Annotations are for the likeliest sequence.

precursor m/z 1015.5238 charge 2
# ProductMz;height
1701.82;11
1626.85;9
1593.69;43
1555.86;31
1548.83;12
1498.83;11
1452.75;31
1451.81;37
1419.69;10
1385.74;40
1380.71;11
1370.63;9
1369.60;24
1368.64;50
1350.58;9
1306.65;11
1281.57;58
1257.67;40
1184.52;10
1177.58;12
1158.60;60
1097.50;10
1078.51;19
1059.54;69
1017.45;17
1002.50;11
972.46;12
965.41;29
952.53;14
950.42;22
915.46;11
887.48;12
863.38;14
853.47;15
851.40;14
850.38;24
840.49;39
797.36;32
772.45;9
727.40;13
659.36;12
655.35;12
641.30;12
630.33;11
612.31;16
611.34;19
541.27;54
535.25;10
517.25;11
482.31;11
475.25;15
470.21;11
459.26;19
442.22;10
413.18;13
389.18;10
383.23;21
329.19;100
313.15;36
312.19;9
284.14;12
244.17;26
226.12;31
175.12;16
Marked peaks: y1 +R at 175.12, y3 +PG at 329.19, y5 +PD at 541.27, y8 +GHD at 850.38, y9 +D at 965.41, y10 +L at 1078.51, y11 +V at 1177.58, y13 +LE at 1419.69, b3 +TPL at 312.19, b4 +A at 383.23, b6 +VE at 611.34, b8 +LE at 853.47, b9 +V at 952.53, b16 at 1701.82, y16-17(2+) at 851.40
Likeliest peptide: TPLAVELEVLDGHDPDPGR
Assignment confidence: confident, 99%
Molecular formula: C88H140N24O31 | Theoretical neutral mass: 2029.0116 Da | Observed mass: 2029.033 Da

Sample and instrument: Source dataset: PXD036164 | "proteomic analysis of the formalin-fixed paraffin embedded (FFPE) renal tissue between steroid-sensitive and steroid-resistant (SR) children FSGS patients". The analysed material came from Homo sapiens. Sample details: material: kidney biopsy, formalin-fixed paraffin-embedded; clinical group: focal segmental glomerulosclerosis (children). The digest was prepared with trypsin. Instrument used: Q Exactive HF. Fragmentation used: HCD.